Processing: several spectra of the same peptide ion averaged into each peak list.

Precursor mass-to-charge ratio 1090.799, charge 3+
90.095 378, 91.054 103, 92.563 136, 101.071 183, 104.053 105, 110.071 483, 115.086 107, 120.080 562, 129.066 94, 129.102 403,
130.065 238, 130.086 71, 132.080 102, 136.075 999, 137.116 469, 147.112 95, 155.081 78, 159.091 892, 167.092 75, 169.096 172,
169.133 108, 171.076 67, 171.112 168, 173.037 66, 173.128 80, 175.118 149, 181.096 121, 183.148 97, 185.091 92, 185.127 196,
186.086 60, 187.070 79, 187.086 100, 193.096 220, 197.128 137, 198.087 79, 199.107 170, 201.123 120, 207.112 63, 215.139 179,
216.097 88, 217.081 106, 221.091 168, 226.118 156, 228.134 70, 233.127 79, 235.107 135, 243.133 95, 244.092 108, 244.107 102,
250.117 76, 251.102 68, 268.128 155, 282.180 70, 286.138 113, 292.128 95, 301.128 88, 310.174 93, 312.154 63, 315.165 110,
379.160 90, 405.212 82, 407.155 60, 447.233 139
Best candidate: AGWCADYN(+0.98)EPTSFLNTM(+15.99)LSNSSMNTAHYK, doubtful, 20%; AGWCADYN(+0.98)EPTSFLNTMLSNSSM(+15.99)NTAHYK, doubtful, 15%; AGWCADYNEPTSFLN(+0.98)TMLSNSSM(+15.99)NTAHYK, doubtful, 10%; AGWCADYNEPTSFLNTMLSN(+0.98)SSM(+15.99)NTAHYK, doubtful, 10%
Explained peaks (best match):
90.095 378 none, 91.054 103 none, 92.563 136 none, 101.071 183 a_2, 104.053 105 M immonium, 110.071 483 H immonium, 115.086 107 none, 120.080 562 F immonium, 129.066 94 b_2, 129.102 403 y_1-H2O,
130.065 238 none, 130.086 71 y_1-NH3, 132.080 102 none, 136.075 999 Y immonium, 137.116 469 none, 147.112 95 y_1, 155.081 78 none, 159.091 892 W immonium, 167.092 75 none, 169.096 172 none,
169.133 108 none, 171.076 67 none, 171.112 168 none, 173.037 66 none, 173.128 80 none, 175.118 149 none, 181.096 121 none, 183.148 97 none, 185.091 92 none, 185.127 196 none,
186.086 60 none, 187.070 79 none, 187.086 100 none, 193.096 220 none, 197.128 137 none, 198.087 79 none, 199.107 170 none, 201.123 120 none, 207.112 63 none, 215.139 179 none,
216.097 88 none, 217.081 106 none, 221.091 168 none, 226.118 156 none, 228.134 70 none, 233.127 79 none, 235.107 135 none, 243.133 95 none, 244.092 108 none, 244.107 102 none,
250.117 76 none, 251.102 68 none, 268.128 155 PTS-H2O internal, 282.180 70 none, 286.138 113 PTS internal, 292.128 95 none, 301.128 88 none, 310.174 93 y_2, 312.154 63 none, 315.165 110 LSN internal,
379.160 90 none, 405.212 82 none, 407.155 60 none, 447.233 139 y_3

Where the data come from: The biological source of the sample is Escherichia coli. Peptide fragmentation: HCD.